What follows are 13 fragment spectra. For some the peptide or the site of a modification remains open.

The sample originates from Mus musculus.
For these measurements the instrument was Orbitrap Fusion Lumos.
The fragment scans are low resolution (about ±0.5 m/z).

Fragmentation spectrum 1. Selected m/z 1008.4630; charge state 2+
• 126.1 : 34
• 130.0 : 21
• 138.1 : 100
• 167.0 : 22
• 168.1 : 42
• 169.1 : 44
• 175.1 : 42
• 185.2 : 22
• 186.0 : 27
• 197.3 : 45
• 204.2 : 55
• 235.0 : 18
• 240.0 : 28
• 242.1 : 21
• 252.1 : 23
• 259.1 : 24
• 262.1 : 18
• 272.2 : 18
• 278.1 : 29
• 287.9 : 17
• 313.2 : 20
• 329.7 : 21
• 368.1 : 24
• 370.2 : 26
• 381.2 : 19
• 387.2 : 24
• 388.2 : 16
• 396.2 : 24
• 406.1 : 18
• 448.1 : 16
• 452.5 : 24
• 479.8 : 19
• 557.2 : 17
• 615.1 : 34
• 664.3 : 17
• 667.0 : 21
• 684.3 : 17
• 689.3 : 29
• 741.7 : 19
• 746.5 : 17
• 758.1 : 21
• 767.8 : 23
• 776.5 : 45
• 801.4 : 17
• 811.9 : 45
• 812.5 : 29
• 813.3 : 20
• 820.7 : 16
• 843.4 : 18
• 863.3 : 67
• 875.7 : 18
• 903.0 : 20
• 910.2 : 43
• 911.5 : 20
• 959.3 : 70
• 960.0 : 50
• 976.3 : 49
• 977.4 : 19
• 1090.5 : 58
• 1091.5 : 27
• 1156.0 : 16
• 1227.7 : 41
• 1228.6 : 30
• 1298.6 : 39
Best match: VPVAS(+79.97)PSAHNISSSSGAPDR - highly likely / VPVASPS(+79.97)AHNISSSSGAPDR - less likely
The site of the modification is ambiguous.
Formula: C80H131N26O33P | Calculated mass: 2014.9109 Da | Precursor error: +0.2 ppm | Matched intensity: 43% | Species: Mus musculus
Ion assignments under the best match:
| m/z | ion |
|---|---|
| 175.1 | y1 |
| 387.2 | y3 |
| 689.3 | y7 |
| 863.3 | y9 |
| 976.3 | y10 |
| 1090.5 | y11 |
| 1227.7 | y12 |
| 1298.6 | y13 |
| 197.3 | b2 |
| 664.3 | b13^2 |
| 272.2 | y2-18 |
| 370.2 | y3-17 |
| 811.9 | y17-98^2 |
| 278.1 | b3-18 |
| 169.1 | a2 |
| 776.5 | y8 or y16-98^2 |
| 910.2 | y19-98^2 or y18^2 |
| 959.3 | p-98^2 |
| 977.4 | y10 M+1 |
| 1091.5 | y11 M+1 |
| 1228.6 | y12 M+1 |

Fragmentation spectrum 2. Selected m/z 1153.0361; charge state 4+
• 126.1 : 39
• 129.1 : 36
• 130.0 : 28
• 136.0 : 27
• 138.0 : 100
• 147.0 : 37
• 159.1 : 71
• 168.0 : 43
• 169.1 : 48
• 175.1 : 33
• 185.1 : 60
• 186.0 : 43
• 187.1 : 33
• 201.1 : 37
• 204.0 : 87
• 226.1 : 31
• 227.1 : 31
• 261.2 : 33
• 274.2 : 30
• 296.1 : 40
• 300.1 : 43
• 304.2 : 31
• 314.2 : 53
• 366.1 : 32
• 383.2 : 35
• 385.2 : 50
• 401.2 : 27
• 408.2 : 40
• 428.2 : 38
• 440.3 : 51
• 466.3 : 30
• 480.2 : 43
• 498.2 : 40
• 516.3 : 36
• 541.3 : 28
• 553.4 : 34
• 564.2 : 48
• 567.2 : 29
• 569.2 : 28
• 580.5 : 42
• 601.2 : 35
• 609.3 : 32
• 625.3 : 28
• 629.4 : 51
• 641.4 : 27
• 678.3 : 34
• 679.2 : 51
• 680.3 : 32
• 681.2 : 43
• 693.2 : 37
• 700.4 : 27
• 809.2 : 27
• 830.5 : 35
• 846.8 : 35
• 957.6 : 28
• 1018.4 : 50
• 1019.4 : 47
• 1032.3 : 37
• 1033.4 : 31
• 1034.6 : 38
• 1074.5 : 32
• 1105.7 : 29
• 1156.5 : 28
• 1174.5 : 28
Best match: none found

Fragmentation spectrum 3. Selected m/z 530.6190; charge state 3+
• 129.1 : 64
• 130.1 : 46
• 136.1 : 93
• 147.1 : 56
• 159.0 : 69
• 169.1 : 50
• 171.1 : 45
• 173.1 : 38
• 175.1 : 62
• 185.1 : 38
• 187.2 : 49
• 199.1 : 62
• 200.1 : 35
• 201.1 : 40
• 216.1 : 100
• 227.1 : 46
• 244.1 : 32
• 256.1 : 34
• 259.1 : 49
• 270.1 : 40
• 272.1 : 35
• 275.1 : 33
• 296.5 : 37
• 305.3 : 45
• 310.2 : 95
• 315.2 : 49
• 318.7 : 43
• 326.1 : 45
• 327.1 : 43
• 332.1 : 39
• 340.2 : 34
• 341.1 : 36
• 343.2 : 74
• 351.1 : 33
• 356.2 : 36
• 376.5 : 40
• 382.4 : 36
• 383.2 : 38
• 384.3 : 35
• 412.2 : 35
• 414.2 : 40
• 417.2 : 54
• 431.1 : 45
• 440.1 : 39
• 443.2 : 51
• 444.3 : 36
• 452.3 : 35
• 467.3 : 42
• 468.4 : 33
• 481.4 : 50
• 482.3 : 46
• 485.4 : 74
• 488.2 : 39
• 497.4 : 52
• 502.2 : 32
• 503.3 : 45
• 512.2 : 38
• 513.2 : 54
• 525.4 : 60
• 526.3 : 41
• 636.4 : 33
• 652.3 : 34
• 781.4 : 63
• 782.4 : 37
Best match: SQVVALLGAQLS(+79.97)PAR - almost certain
Formula: C66H117N20O23P | Calculated mass: 1588.8338 Da | Precursor error: +0.9 ppm | Matched intensity: 17% | Species: Mus musculus
Ion assignments:
| m/z | ion |
|---|---|
| 175.1 | y1 |
| 343.2 | y3 |
| 440.1 | y8^2 |
| 216.1 | b2 |
| 315.2 | b3 |
| 414.2 | b4 |
| 485.4 | b5 |
| 356.2 | b7^2 |
| 412.2 | y4-98 or y7^2 |

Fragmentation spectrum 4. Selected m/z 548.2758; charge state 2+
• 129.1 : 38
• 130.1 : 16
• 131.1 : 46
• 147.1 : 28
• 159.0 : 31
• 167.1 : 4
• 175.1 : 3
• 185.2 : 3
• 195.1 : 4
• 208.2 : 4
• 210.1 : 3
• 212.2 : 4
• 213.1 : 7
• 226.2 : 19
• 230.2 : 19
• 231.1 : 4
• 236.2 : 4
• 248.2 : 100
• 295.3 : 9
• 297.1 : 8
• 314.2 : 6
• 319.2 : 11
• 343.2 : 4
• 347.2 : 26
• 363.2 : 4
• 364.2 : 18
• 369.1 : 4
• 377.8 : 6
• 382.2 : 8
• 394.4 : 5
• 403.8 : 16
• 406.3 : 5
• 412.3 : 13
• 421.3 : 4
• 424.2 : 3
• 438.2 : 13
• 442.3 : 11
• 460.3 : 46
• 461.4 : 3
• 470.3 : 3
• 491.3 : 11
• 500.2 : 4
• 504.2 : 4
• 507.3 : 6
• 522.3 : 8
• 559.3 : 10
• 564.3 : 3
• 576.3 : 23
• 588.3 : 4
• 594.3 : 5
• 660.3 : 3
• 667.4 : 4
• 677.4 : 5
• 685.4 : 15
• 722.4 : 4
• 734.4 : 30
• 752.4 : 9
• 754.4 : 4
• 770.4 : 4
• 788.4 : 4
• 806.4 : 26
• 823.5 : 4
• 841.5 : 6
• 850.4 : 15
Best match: KLAPPSSS(+79.97)TK - about even / KLAPPSS(+79.97)STK - less likely / KLAPPS(+79.97)SSTK - less likely
The site of the modification is ambiguous.
Ion assignments under the best match:
| m/z | ion |
|---|---|
| 147.1 | y1 |
| 248.2 | y2 |
| 507.3 | b5 |
| 594.3 | b6 |
| 129.1 | y1-18 |
| 230.2 | y2-18 |
| 491.3 | y5-98 |
| 588.3 | y6-98 |
| 685.4 | y7-98 |
| 576.3 | b6-18 |
| 382.2 | a4 |
| 295.3 | b3-18 or y5^2 |

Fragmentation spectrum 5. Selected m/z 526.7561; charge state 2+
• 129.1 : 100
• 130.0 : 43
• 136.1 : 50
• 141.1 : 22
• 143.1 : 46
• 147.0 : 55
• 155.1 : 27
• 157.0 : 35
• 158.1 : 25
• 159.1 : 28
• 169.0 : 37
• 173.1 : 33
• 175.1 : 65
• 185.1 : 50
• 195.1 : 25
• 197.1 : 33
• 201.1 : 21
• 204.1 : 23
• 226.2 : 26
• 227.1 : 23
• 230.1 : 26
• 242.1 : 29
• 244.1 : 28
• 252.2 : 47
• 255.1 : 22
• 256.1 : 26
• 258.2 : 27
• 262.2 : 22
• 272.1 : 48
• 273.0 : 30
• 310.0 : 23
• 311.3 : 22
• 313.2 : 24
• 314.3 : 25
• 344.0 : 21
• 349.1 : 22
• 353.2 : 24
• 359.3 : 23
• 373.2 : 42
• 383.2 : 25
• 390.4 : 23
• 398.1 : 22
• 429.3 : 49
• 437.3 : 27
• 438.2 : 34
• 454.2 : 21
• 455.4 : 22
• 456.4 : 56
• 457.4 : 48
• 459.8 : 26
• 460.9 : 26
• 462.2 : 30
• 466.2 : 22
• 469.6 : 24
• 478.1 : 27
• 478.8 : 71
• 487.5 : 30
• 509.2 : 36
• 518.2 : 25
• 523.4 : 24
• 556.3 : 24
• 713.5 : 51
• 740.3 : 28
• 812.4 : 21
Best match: AAVASVT(+79.97)PEK - highly likely / AAVAS(+79.97)VTPEK - less likely
The site of the modification is ambiguous.
Formula: C42H74N11O18P | Calculated mass: 1051.4951 Da | Precursor error: +2.4 ppm | Matched intensity: 20% | Species: Mus musculus
Ion assignments under the best match:
| m/z | ion |
|---|---|
| 147.0 | y1 |
| 373.2 | y3 |
| 740.3 | y6 |
| 143.1 | b2 |
| 242.1 | b3 |
| 313.2 | b4 |
| 129.1 | y1-18 |
| 258.2 | y2-18 |
| 713.5 | y7-98 |
| 812.4 | y8-98 |

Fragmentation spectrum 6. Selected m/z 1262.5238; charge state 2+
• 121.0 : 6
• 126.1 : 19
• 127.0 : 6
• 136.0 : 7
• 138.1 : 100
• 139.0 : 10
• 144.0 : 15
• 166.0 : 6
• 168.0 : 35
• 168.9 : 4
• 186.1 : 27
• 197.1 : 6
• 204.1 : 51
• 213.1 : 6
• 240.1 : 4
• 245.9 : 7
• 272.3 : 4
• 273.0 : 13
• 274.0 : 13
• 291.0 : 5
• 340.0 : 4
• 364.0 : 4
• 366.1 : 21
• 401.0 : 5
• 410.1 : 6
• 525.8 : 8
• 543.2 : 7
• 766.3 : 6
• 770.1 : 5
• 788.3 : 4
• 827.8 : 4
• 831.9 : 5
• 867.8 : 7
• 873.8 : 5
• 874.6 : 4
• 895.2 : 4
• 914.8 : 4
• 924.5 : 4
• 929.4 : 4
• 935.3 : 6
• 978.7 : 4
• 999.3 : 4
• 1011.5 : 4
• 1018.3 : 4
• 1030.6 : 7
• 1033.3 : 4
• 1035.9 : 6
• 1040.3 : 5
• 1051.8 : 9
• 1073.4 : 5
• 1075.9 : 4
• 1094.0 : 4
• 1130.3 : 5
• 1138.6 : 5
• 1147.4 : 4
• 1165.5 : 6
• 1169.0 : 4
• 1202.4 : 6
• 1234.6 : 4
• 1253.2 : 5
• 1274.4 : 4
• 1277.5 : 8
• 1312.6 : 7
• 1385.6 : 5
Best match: unknown

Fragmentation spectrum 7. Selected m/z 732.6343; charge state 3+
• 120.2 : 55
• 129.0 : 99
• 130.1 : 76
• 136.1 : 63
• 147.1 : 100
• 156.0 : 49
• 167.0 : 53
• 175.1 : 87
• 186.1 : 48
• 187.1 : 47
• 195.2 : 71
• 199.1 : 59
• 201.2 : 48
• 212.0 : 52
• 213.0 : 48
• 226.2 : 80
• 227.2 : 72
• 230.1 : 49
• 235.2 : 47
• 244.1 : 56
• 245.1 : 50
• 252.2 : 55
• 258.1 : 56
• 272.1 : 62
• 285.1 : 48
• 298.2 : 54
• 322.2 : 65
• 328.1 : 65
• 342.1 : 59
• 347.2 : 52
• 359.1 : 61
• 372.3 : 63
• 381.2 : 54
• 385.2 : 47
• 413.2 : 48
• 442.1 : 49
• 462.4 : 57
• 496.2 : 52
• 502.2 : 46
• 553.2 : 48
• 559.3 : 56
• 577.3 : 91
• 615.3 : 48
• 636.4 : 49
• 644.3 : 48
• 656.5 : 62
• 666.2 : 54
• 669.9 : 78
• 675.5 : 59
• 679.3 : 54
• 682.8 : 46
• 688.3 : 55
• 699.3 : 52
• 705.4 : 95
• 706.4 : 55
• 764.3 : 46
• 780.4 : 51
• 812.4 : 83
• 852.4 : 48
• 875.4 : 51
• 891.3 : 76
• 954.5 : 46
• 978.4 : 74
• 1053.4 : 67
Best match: KDS(+79.97)EEGEESFSSVQDDLSK - highly likely / KDSEEGEES(+79.97)FSSVQDDLSK - less likely
The site of the modification is ambiguous.
Formula: C86H135N22O43P | Calculated mass: 2194.8791 Da | Precursor error: +0.9 ppm | Matched intensity: 20% | Species: Mus musculus
Ion assignments under the best match:
| m/z | ion |
|---|---|
| 147.1 | y1 |
| 347.2 | y3 |
| 462.4 | y4 |
| 577.3 | y5 |
| 705.4 | y6 |
| 891.3 | y8 |
| 978.4 | y9 |
| 764.3 | y14^2 |
| 244.1 | b2 |
| 120.2 | F immonium |
| 706.4 | y6 M+1 |

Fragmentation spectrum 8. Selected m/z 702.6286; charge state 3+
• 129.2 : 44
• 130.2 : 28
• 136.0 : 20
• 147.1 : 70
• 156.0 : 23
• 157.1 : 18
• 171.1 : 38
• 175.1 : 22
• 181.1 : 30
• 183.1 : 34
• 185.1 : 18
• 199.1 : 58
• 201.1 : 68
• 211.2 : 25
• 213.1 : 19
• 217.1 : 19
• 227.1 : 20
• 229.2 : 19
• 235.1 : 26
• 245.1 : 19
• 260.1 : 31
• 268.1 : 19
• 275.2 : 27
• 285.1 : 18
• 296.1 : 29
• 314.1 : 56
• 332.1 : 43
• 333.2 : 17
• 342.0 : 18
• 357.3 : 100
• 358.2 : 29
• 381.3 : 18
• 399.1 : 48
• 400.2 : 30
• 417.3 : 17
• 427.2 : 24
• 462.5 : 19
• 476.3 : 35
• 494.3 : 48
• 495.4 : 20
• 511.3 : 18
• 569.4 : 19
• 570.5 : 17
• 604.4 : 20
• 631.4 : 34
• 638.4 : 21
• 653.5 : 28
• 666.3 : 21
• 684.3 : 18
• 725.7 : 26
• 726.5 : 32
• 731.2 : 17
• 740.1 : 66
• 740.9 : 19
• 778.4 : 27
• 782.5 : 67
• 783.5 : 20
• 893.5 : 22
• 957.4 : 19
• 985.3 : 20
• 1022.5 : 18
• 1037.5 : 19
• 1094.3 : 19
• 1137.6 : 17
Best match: ESDILS(+79.97)DEDEDFHHPLK - highly likely / ES(+79.97)DILSDEDEDFHHPLK - less likely
The site of the modification is ambiguous.
Formula: C87H129N22O37P | Calculated mass: 2104.8627 Da | Precursor error: +0.6 ppm | Matched intensity: 42% | Species: Mus musculus
Ion assignments under the best match:
| m/z | ion |
|---|---|
| 147.1 | y1 |
| 260.1 | y2 |
| 357.3 | y3 |
| 494.3 | y4 |
| 631.4 | y5 |
| 778.4 | y6 |
| 893.5 | y7 |
| 1022.5 | y8 |
| 1137.6 | y9 |
| 569.4 | y9^2 |
| 217.1 | b2 |
| 332.1 | b3 |
| 129.2 | y1-18 |
| 782.5 | y13-98^2 |
| 199.1 | b2-18 |
| 314.1 | b3-18 |
| 427.2 | b4-18 |
| 476.3 | y4-18 or b8-18^2 |
| 358.2 | y3 M+1 |
| 495.4 | y4 M+1 |

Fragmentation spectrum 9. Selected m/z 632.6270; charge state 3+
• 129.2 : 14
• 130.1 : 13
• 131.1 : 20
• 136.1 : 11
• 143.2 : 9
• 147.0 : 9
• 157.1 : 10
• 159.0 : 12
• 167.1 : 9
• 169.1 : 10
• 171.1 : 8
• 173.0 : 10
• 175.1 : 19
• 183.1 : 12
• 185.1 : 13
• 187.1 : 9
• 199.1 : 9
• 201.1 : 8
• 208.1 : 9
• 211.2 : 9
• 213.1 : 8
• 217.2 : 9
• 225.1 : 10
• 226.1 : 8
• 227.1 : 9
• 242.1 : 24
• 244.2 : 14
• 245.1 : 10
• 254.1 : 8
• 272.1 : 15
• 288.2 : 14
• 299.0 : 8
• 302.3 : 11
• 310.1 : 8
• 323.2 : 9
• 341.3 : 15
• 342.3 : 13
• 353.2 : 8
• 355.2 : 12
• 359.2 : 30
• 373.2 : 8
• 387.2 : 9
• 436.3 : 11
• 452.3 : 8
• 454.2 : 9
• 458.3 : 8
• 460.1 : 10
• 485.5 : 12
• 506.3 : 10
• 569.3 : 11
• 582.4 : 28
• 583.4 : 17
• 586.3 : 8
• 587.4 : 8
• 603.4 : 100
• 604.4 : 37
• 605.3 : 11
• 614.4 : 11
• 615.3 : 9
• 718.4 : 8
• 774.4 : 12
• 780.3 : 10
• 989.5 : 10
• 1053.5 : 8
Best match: unidentified

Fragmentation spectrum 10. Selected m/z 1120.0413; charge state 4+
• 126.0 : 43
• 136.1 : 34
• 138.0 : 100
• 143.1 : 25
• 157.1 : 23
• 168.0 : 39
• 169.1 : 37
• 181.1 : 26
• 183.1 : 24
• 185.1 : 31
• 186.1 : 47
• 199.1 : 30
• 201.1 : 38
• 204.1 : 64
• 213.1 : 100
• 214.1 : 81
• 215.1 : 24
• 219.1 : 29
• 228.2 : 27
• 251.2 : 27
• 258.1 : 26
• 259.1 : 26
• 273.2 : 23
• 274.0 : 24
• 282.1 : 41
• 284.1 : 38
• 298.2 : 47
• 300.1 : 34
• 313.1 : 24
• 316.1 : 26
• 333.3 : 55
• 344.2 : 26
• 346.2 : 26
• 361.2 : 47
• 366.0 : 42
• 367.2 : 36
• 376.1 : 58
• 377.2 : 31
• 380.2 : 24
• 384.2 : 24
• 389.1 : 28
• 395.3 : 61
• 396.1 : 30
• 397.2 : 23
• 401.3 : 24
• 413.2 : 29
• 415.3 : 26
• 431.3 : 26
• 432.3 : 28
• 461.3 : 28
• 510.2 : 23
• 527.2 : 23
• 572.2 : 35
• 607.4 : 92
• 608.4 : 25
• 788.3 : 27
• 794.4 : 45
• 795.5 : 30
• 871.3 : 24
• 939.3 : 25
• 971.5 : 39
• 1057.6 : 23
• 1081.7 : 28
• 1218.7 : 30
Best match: not identified

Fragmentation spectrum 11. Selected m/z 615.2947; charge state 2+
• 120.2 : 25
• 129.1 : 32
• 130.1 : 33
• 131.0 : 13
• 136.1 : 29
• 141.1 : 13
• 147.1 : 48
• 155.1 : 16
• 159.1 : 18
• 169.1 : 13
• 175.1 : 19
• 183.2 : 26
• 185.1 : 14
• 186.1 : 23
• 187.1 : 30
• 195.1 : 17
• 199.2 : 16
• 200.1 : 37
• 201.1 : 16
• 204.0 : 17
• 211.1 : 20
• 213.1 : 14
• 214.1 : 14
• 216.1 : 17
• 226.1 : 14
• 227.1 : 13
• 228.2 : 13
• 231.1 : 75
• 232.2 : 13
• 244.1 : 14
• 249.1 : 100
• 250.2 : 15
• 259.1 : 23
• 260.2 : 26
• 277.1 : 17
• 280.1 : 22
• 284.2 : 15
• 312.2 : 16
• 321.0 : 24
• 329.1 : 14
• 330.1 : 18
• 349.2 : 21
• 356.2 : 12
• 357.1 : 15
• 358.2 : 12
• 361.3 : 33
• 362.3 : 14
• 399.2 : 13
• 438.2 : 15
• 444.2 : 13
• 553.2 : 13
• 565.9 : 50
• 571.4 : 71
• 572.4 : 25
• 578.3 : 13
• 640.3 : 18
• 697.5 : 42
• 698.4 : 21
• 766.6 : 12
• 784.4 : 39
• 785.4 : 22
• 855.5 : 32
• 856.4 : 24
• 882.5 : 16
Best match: EFASGS(+79.97)PLTLK - almost certain
Formula: C52H85N12O20P | Calculated mass: 1228.5741 Da | Precursor error: +0.6 ppm | Matched intensity: 44% | Species: Mus musculus
Ion assignments:
| m/z | ion |
|---|---|
| 147.1 | y1 |
| 260.2 | y2 |
| 361.3 | y3 |
| 571.4 | y5 |
| 882.5 | y8 |
| 277.1 | b2 |
| 129.1 | y1-18 |
| 640.3 | y6-98 |
| 697.5 | y7-98 |
| 784.4 | y8-98 |
| 855.5 | y9-98 |
| 259.1 | b2-18 |
| 330.1 | b3-18 |
| 249.1 | a2 |
| 565.9 | p-98^2 |
| 120.2 | F immonium |
| 572.4 | y5 M+1 |
| 698.4 | y7-98 M+1 |
| 785.4 | y8-98 M+1 |

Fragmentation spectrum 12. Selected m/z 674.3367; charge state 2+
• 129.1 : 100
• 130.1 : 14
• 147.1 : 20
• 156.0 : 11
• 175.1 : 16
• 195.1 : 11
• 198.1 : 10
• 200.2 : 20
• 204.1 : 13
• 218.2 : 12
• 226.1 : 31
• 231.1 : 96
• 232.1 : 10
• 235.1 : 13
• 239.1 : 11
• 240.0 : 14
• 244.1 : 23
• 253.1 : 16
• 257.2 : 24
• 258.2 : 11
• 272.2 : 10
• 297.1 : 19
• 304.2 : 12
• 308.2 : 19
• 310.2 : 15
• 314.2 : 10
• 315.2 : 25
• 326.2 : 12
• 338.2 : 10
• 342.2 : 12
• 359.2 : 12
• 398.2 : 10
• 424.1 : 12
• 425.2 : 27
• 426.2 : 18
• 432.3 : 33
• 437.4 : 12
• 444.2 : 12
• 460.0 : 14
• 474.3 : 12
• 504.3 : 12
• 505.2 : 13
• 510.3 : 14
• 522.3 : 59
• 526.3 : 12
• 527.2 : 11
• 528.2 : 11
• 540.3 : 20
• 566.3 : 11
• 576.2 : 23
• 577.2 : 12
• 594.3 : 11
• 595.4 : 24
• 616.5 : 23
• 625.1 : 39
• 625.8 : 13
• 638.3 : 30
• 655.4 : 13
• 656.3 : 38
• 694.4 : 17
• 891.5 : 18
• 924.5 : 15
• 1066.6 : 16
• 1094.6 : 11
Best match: KPAK(+42.01)QPQAET(+79.97)K - more likely than not
Ion assignments:
| m/z | ion |
|---|---|
| 147.1 | y1 |
| 528.2 | y4 |
| 656.3 | y5 |
| 526.3 | y8^2 |
| 226.1 | b2 |
| 297.1 | b3 |
| 595.4 | b5 |
| 891.5 | b8 |
| 129.1 | y1-18 |
| 359.2 | y3-98 |
| 638.3 | y5-18 |
| 655.4 | y6-98 |
| 432.3 | y7-18^2 |
| 198.1 | a2 |
| 625.1 | p-98^2 |

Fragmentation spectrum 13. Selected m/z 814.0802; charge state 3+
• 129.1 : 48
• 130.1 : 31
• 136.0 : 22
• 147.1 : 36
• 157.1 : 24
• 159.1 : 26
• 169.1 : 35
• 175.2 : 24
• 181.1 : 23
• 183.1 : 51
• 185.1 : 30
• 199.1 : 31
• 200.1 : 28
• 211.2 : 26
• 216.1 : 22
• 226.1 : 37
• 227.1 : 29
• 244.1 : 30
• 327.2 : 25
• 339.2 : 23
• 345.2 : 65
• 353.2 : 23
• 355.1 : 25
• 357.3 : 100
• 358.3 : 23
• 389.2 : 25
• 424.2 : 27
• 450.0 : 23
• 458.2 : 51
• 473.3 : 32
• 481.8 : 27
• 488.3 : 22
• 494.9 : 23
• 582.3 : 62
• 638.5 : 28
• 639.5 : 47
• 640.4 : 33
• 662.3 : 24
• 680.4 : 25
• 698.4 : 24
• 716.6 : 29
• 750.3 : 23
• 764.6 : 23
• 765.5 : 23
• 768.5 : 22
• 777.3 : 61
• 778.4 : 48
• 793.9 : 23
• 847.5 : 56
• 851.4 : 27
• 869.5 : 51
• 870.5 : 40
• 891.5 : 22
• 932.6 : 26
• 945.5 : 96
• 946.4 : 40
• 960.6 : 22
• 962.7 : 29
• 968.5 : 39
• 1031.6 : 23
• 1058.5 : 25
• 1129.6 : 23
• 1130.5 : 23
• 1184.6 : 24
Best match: SPRPTS(+79.97)APAIAQSQVTEGPGAPIK - about even / SPRPT(+79.97)SAPAIAQSQVTEGPGAPIK - less likely / S(+79.97)PRPTSAPAIAQSQVTEGPGAPIK - less likely
The site of the modification is ambiguous.
Species: Mus musculus
Ion assignments under the best match:
| m/z | ion |
|---|---|
| 147.1 | y1 |
| 357.3 | y3 |
| 582.3 | y6 |
| 639.5 | y7 |
| 768.5 | y8 |
| 869.5 | y9 |
| 968.5 | y10 |
| 185.1 | b2 |
| 777.3 | b7 |
| 945.5 | b9 |
| 473.3 | b9^2 |
| 1058.5 | b10 |
| 1129.6 | b11 |
| 129.1 | y1-18 |
| 339.2 | y3-18 |
| 750.3 | y8-18 |
| 851.4 | y9-18 |
| 847.5 | b9-98 |
| 424.2 | b9-98^2 |
| 960.6 | b10-98 |
| 1031.6 | b11-98 |
| 157.1 | a2 |
| 358.3 | y3 M+1 |
| 946.4 | b9 M+1 |